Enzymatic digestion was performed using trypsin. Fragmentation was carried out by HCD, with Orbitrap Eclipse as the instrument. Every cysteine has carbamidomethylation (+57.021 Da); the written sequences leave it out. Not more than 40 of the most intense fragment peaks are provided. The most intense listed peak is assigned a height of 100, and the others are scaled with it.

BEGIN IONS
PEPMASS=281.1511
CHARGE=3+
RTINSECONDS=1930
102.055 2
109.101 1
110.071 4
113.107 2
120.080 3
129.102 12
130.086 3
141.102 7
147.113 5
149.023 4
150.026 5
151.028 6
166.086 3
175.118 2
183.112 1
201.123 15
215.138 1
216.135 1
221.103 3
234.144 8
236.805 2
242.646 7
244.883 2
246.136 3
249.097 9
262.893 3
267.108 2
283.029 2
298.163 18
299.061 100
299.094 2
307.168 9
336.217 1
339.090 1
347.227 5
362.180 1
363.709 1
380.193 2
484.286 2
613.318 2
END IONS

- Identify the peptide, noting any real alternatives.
  DLEHLSK (99%)

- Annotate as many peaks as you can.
  147.113,y1
234.144,y2
347.227,y3
484.286,y4
242.646,y4(2+)
307.168,y5(2+)
363.709,y6(2+)
129.102,y1-H2O
130.086,y1-NH3
216.135,y2-H2O
298.163,y5-H2O(2+)
201.123,a2
362.180,LEH-H2O internal
380.193,LEH internal
102.055,immonium E
110.071,immonium H

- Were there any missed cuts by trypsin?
  No.

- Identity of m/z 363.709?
  It is y6(2+) at m/z 363.709: the last 6 residues (LEHLSK), charge 2+.